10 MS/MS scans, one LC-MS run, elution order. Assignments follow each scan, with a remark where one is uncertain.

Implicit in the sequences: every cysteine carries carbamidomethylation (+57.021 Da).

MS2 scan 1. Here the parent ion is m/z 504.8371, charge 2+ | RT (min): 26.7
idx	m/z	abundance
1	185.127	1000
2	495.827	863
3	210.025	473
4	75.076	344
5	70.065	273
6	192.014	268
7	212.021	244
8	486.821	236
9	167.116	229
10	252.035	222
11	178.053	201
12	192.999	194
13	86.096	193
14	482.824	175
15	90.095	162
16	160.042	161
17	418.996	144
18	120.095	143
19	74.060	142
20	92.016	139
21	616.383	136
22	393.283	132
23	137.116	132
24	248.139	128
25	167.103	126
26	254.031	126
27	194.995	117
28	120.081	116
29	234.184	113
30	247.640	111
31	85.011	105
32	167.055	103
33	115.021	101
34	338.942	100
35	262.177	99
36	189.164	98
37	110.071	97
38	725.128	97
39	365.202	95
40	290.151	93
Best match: unassigned

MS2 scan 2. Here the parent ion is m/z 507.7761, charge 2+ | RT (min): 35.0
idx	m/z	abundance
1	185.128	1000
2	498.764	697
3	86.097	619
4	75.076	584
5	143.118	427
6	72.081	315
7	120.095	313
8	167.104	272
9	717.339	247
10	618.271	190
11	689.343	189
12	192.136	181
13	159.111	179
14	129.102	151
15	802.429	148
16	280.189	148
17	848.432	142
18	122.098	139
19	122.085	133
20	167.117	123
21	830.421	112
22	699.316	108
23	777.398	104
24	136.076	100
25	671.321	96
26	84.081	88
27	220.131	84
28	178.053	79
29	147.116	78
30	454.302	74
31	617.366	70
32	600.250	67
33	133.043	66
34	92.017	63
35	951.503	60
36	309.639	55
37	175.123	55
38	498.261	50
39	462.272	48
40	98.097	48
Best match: R(+10.01)ACYGVLR(+10.01)
Match confidence: 99%
Competing matches: none close
Cleavages seen: 7 of 7 | Source protein: Small ribosomal subunit protein uS3 (RPS3, P23396) | Location: 117-124
Ion assignments: 185.128: y1 +R(+10.01), 454.302: y4 +GVL, 617.366: y5 +Y, 777.398: y6 +C, 848.432: y7 +A, 618.271: b5, 309.639: b5²⁺, 717.339: b6 +V, 830.421: b7 +L, 167.117: y1-H2O, 689.343: a6, 802.429: a7, 72.081: imm(V), 86.097: imm(L/I), 133.043: imm(C(cam)), 136.076: imm(Y)

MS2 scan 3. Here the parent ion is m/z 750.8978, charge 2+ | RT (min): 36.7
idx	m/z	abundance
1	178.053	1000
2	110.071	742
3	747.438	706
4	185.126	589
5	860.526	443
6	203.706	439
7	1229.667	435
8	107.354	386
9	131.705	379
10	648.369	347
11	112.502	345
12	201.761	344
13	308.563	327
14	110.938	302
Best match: GNTSGSHIVNHLVR(+10.01)
Match confidence: 75%
Competing matches: something else [25%]
Ion assignments: 185.126: y1 +R(+10.01), 648.369: y5, 747.438: y6 +V, 860.526: y7 +I, 110.071: imm(H)

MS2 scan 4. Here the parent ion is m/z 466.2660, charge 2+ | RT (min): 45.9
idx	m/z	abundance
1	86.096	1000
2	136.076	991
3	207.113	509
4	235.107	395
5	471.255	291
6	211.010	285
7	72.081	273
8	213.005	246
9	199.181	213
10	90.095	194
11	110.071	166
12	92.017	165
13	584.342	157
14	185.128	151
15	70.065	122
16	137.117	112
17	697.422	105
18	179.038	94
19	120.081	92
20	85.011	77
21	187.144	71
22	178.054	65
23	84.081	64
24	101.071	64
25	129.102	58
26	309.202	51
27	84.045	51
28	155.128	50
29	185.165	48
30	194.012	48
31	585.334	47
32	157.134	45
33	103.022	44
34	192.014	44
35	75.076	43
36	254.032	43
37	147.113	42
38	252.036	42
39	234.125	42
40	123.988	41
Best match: YALISAQR(+10.01)
Match confidence: 98%
Competing matches: none close
Cleavages seen: 4 of 7 | Source protein: Telomerase-binding protein EST1A (SMG6, Q86US8) | Location: 720-727
Ion assignments: 185.128: y1 +R(+10.01), 471.255: y4 +SAQ, 584.342: y5 +I, 697.422: y6 +L, 235.107: b2 +YA, 207.113: a2, 84.045: imm(Q-NH3), 86.096: imm(L/I), 101.071: imm(Q), 136.076: imm(Y)

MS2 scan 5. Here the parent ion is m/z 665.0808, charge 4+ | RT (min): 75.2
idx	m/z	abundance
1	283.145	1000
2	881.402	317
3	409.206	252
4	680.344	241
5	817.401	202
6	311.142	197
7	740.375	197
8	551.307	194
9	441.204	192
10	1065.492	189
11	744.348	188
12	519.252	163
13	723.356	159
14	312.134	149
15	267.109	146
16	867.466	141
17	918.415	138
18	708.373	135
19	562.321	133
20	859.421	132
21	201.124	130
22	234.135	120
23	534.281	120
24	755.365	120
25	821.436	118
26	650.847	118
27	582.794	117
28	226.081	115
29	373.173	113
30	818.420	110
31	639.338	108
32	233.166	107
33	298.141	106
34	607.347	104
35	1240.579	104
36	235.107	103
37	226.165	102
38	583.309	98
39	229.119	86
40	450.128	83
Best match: FYQNNK(+8.01)DFIDSLGLLHEQNM(+15.99)AK(+8.01)
Match confidence: 90%
Competing matches: none close
Cleavages seen: 9 of 21 | Source protein: Eukaryotic translation initiation factor 3 subunit M (EIF3M, Q7L2H7) | Location: 255-276
Ion assignments: 226.165: y2 +AK(+8.01), 744.348: y6, 881.402: y7 +H, 441.204: y7²⁺, 582.794: y10²⁺ +GLL, 639.338: y11²⁺ +L, 740.375: y13²⁺ +DS, 311.142: b2 +FY, 918.415: b7, 1065.492: b8 +F, 551.307: y5-CH4SO, 680.344: y6-CH4SO, 817.401: y7-CH4SO, 409.206: y7-CH4SO²⁺, 607.347: y11-CH4SO²⁺, 708.373: y13-CH4SO²⁺, 283.145: a2, 201.124: int(SL), 229.119: int(ID), 267.109: int(HE), 373.173: int(DSLG)

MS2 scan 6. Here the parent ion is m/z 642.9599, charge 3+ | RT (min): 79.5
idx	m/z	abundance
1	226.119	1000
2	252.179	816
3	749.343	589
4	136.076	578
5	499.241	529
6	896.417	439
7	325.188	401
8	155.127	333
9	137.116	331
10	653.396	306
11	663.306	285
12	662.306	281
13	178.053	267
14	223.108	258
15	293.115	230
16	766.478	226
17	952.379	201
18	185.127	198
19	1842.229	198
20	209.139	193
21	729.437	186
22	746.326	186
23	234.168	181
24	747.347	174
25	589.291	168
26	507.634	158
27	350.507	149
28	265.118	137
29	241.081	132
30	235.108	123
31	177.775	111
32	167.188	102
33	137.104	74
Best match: GDPQVYEELFSYSCPK(+8.01)
Match confidence: 90%
Competing matches: none close
Cleavages seen: 6 of 15 | Source protein: Eukaryotic translation initiation factor 3 subunit L (EIF3L, Q9Y262) | Location: 404-419
Ion assignments: 155.127: y1 +K(+8.01), 252.179: y2 +P, 499.241: y4 +SC, 662.306: y5 +Y, 749.343: y6 +S, 896.417: y7 +F, 137.116: y1-H2O, 234.168: y2-H2O, 325.188: int(PQV), 136.076: imm(Y)

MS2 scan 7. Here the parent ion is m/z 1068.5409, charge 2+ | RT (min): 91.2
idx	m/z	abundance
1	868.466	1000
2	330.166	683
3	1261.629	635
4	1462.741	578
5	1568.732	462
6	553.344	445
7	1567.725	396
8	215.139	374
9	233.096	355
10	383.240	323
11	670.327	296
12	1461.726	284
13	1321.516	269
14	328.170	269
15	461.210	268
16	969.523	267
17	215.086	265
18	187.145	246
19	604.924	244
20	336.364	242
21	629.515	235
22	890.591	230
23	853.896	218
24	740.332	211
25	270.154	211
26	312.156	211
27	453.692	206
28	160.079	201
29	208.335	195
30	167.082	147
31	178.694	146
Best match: MTLDTLSIYETPSMGLLDK(+8.01)
Match confidence: 99%
Competing matches: none close
Cleavages seen: 9 of 18 | Source protein: Eukaryotic translation initiation factor 3 subunit B (EIF3B, P55884) | Location: 441-459
Ion assignments: 270.154: y2 +DK(+8.01), 383.240: y3 +L, 553.344: y5 +GL, 868.466: y8 +PSM, 969.523: y9 +T, 1261.629: y11 +YE, 1461.726: y13 +SI, 233.096: b2 +MT, 461.210: b4 +LD, 215.086: b2-H2O, 328.170: b3-H2O, 187.145: int(TL-CO), 215.139: int(TL), 312.156: int(TLD-H2O), 330.166: int(TLD)

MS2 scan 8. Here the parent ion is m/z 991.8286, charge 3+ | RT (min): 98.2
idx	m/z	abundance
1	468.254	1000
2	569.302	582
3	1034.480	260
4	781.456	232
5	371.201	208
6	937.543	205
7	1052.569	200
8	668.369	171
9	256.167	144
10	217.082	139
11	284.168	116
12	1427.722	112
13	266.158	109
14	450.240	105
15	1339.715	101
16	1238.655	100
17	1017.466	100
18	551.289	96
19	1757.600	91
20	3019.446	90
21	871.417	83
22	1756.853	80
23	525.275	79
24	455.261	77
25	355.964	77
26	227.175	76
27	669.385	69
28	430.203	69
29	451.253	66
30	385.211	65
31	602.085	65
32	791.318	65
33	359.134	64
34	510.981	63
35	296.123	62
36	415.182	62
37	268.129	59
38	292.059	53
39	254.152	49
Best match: ILGQEGDASYLASEISTWDGVIVTPSEK(+8.01)
Match confidence: 90%
Competing matches: none close
Cleavages seen: 12 of 27 | Source protein: Interleukin enhancer-binding factor 2 (ILF2, Q12905) | Location: 329-356
Ion assignments: 284.168: y2 +EK(+8.01), 371.201: y3 +S, 468.254: y4 +P, 569.302: y5 +T, 668.369: y6 +V, 781.456: y7 +I, 937.543: y9 +GV, 1052.569: y10 +D, 1238.655: y11 +W, 227.175: b2 +IL, 871.417: b9, 1034.480: b10 +Y, 266.158: y2-H2O, 450.240: y4-H2O, 551.289: y5-H2O, 217.082: int(SE), 359.134: int(WDG), 385.211: int(DGVI), 415.182: int(TPSE)

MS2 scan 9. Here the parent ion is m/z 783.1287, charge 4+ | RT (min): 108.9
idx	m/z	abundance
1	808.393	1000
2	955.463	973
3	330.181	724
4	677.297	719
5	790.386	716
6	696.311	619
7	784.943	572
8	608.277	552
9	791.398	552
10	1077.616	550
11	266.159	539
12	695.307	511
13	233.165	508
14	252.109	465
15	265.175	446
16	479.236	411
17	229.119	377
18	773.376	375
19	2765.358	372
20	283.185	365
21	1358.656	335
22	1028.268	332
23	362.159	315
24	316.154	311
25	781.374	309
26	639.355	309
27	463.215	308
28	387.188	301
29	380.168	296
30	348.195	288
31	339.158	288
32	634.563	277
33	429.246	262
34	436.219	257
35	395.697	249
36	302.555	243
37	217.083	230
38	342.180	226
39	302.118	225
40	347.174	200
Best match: HNQVESIFLSAIDMYGHQFCIENLQK(+8.01)
Match confidence: 90%
Competing matches: none close
Cleavages seen: 9 of 25 | Source protein: Acetyl-CoA carboxylase 1 (ACACA, Q13085) | Location: 1097-1122
Ion assignments: 283.185: y2 +QK(+8.01), 639.355: y5 +ENL, 252.109: b2 +HN, 380.168: b3 +Q, 479.236: b4 +V, 608.277: b5 +E, 695.307: b6 +S, 808.393: b7 +I, 955.463: b8 +F, 265.175: y2-H2O, 266.159: y2-NH3, 362.159: b3-H2O, 677.297: b6-H2O, 339.158: b6-H2O²⁺, 790.386: b7-H2O, 395.697: b7-H2O²⁺, 217.083: int(ES), 229.119: int(VE), 342.180: int(NQV), 387.188: int(SAID)

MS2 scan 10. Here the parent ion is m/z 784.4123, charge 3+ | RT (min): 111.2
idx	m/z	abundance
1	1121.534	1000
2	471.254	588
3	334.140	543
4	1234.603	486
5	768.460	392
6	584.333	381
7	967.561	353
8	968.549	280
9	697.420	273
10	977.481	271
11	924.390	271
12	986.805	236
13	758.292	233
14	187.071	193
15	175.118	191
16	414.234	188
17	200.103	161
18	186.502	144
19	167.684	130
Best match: DGADIHSDLFISIAQALLGGTAR(+10.01)
Match confidence: 90%
Competing matches: none close
Cleavages seen: 7 of 22 | Source protein: DnaJ homolog subfamily A member 3, mitochondrial (DNAJA3, Q96EY1) | Location: 342-364
Ion assignments: 414.234: y4, 471.254: y5 +G, 584.333: y6 +L, 697.420: y7 +L, 768.460: y8 +A, 967.561: y10 +AQ, 924.390: b9

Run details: Sample: Homo sapiens. The sample: strain: HEK293; material: cells; extract: streptavidin pulldown; silac mix: light naive cells vs heavy SBP-tagged eIF4A1-expressing cells. Proteolysis was carried out with trypsin. Source instrument: Q Exactive.